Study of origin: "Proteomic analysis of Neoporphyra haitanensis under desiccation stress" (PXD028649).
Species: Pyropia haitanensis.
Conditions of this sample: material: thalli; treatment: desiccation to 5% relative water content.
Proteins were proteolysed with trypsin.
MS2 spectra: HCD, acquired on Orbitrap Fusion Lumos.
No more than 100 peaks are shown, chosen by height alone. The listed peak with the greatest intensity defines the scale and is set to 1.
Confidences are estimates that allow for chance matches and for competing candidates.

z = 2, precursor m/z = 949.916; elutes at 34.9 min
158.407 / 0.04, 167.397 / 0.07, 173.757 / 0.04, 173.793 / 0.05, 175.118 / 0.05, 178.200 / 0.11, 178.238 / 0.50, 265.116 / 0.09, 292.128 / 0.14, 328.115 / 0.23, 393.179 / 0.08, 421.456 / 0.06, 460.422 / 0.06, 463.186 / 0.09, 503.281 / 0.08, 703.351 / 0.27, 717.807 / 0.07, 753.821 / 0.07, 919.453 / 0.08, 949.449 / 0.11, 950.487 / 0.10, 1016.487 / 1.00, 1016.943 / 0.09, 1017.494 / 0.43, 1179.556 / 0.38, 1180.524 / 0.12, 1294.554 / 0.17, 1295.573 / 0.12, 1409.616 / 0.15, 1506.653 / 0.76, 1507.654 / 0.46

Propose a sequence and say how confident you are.
AGYTPDDYPTDAEWAAR (confident)

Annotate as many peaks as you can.
175.118 -> y1 | 292.128 -> b3 | 328.115 -> int. PDD | 393.179 -> b4 | 503.281 -> y4 | 703.351 -> y6 | 753.821 -> y13^2 | 1016.487 -> y9 | 1017.494 -> y9+i | 1179.556 -> y10 | 1294.554 -> y11 | 1409.616 -> y12 | 1506.653 -> y13 | 1507.654 -> y13+i